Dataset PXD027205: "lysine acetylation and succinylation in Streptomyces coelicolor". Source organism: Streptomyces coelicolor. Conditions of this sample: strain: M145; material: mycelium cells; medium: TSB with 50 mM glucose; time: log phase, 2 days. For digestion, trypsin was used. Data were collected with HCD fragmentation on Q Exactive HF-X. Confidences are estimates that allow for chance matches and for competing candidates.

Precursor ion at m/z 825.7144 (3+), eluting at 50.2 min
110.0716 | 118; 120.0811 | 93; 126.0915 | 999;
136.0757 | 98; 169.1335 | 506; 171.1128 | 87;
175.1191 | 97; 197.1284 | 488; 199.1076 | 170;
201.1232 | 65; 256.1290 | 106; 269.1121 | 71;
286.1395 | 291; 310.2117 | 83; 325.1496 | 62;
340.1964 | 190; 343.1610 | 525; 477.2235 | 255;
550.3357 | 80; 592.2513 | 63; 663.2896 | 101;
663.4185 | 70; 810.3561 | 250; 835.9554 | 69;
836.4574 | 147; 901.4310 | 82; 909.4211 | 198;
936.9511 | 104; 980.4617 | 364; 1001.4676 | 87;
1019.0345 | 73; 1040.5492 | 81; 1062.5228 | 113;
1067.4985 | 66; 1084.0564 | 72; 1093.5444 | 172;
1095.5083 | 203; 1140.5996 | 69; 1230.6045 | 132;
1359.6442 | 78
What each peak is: imm H (110.0716), imm F (120.0811), imm K(ac)-NH3 (126.0915), internal AV (171.1128), y1 (175.1191), b2-NH3 (269.1121), b2 (286.1395), b3-H2O (325.1496), b3 (343.1610), y4 (477.2235), y5 (592.2513), y6 (663.2896), y7 (810.3561), y16++ (901.4310), y8 (909.4211), y17++ (936.9511), y9 (980.4617), y18++ (1001.4676), y10 (1093.5444), y20++ (1095.5083), y11 (1230.6045), y12 (1359.6442)
Candidates, best first:
- DK[Acetyl]GMEAAEELEHLAVFADAC[Carbamidomethyl]AR (near certain)
Mods: acetylation on K2 and carbamidomethylation on C20 | Molecular formula: C104H163N29O37S2 | Monoisotopic mass: 2474.1206 Da | Share of listed intensity explained: 64% | Cleavages seen: 15 of 21 | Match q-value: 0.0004 | Taxon: Streptomyces coelicolor | Precursor neutral mass: 2474.121 Da